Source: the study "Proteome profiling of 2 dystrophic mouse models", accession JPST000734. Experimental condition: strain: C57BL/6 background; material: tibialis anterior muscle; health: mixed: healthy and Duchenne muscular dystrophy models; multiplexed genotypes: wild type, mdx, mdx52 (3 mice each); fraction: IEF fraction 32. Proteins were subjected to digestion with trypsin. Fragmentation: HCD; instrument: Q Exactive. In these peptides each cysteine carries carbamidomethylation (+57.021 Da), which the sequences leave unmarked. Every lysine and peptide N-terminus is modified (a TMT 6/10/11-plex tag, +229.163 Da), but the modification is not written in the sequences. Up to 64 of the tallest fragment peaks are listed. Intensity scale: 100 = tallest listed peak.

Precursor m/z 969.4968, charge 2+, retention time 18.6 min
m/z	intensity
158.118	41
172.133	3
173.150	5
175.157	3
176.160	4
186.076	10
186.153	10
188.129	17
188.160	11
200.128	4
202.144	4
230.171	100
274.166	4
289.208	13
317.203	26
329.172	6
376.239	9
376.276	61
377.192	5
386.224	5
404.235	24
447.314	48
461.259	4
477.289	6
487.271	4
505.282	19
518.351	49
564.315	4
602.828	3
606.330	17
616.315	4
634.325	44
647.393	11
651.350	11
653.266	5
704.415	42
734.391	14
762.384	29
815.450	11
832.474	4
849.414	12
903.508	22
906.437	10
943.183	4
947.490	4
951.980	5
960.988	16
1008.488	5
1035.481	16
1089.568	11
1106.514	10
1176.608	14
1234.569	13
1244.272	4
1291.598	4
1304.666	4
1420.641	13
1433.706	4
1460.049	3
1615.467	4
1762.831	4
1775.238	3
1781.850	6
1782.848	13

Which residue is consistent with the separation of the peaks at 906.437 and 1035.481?
The observed gap, 129.044, agrees with the residue mass of glutamate (E), 129.043.

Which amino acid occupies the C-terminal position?
K, lysine.

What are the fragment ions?
230.171: cleaved tag, 289.208: a1, 317.203: b1, 376.239: a2, 376.276: y1, 386.224: b2-H2O, 404.235: b2, 447.314: y2, 477.289: a3, 487.271: b3-H2O, 505.282: b3, 518.351: y3, 606.330: a4, 616.315: b4-H2O, 634.325: b4, 647.393: y4, 704.415: y5, 734.391: a5, 762.384: b5, 815.450: y6-NH3, 832.474: y6, 849.414: b6, 903.508: y7, 906.437: b7, 960.988: parent-NH3^2+, 1035.481: b8, 1089.568: y9, 1106.514: b9, 1176.608: y10, 1234.569: b10, 1291.598: b11, 1304.666: y11, 1420.641: b12, 1433.706: y12

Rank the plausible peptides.
SSTEQSGEAQGEAAK
Est. probability: 99%